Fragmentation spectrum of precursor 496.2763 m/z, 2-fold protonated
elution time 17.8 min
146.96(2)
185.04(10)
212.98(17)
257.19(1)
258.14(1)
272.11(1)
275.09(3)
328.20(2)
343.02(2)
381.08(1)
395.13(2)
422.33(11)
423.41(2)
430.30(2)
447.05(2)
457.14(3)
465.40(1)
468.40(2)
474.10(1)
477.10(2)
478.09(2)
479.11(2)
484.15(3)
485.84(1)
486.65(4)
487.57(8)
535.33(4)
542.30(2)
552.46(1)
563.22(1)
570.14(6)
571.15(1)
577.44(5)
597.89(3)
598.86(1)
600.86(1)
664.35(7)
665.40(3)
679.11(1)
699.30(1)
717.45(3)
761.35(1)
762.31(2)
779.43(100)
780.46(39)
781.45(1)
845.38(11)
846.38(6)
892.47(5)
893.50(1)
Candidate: VLDELFQK
Chance of being right: 99%
Mods: none
Calculated monoisotopic mass: 990.5386 Da
Bonds covered: 7 of 7
Protein match: Elongation factor 3 (LEL_09304, A0A162MXA6)
Measured neutral mass: 990.538 Da
Marked peaks: 185.04 a2 | 212.98 b2 | 275.09 y2 | 328.20 b3 | 422.33 y3 | 423.41 y3 13C | 457.14 b4 | 535.33 y4 | 542.30 a5 | 570.14 b5 | 571.15 b5 13C | 664.35 y5 | 665.40 y5 13C | 717.45 b6 | 779.43 y6 | 780.46 y6 13C | 845.38 b7 | 846.38 b7 13C | 892.47 y7 | 893.50 y7 13C

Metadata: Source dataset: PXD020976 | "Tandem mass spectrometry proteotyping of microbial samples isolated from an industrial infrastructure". enzyme=trypsin. Source instrument: LTQ Orbitrap. Low-resolution MS/MS; allow 0.5 m/z on fragment masses.